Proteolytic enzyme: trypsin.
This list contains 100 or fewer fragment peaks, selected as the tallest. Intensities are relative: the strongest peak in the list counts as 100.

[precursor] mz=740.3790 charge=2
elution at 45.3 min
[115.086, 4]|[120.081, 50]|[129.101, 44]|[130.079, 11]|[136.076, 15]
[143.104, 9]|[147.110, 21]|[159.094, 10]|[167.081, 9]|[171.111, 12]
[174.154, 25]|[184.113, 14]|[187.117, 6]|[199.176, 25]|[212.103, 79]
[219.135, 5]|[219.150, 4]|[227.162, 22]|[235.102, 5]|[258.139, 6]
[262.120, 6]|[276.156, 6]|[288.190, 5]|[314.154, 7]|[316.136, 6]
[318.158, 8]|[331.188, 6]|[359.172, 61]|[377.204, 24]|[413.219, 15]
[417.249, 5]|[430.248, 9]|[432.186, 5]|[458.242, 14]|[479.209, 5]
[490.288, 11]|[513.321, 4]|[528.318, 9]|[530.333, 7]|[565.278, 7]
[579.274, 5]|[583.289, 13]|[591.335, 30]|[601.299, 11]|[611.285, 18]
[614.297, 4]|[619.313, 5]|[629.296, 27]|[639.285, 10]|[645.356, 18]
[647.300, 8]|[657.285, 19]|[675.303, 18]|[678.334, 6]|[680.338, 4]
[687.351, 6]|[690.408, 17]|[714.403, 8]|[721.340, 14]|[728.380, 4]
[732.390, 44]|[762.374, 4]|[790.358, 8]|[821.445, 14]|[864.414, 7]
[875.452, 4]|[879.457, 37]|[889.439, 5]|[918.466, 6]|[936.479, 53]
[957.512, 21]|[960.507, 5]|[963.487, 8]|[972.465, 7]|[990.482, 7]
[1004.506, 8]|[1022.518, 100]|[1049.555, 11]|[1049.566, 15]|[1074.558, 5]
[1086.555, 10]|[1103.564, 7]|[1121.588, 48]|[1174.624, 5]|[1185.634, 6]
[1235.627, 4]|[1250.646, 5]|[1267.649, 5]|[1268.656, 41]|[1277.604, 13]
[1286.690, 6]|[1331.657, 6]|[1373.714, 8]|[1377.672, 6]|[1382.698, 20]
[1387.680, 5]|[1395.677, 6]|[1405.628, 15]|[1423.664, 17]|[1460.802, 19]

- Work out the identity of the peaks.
  120.081 = imm F | 147.110 = y1 | 212.103 = b2 | 262.120 = int(NF) | 276.156 = y2 | 359.172 = b3 | 377.204 = y3 | 430.248 = a4 | 458.242 = b4 | 490.288 = y4 | 591.335 = y5 | 690.408 = y6 | 790.358 = b7 | 821.445 = y7 | 918.466 = y8-NH3 | 972.465 = b9-H2O | 990.482 = b9 | 1004.506 = y9-H2O | 1022.518 = y9 | 1103.564 = b10 | 1121.588 = y10 | 1250.646 = y11-H2O | 1268.656 = y11 | 1382.698 = y12

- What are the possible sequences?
  PNFVSNMVTITEK
How sure: 99%

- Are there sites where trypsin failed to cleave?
  No missed cleavages.

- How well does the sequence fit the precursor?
  From the calculated m/z, 740.3792, an error of -0.3 ppm follows.

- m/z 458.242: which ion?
  The ion observed at m/z 458.242 is b4. It represents the first 4 residues (PNFV), charge 1+.